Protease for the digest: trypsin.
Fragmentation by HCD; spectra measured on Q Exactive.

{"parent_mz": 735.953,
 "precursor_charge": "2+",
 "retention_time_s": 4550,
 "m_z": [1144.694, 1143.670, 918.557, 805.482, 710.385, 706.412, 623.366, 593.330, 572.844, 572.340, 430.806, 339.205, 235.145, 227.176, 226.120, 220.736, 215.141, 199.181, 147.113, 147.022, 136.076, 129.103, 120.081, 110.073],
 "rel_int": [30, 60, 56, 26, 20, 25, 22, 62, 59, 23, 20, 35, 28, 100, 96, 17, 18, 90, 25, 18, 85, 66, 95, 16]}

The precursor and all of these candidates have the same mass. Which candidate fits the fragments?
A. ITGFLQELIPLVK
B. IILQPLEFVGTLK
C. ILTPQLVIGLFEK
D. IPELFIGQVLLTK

Answer: C
Matched b and y ions by option: 2 for A, 2 for B, 8 for C and 1 for D.

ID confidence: 99%
Peak assignments: 120.081 imm F, 129.103 y1-H2O, 147.113 y1, 199.181 a2, 215.141 internal LT, 226.120 internal PQ, 227.176 b2, 339.205 internal PQL, 572.340 y10++, 593.330 y5, 706.412 y6, 805.482 y7, 918.557 y8, 1143.670 y10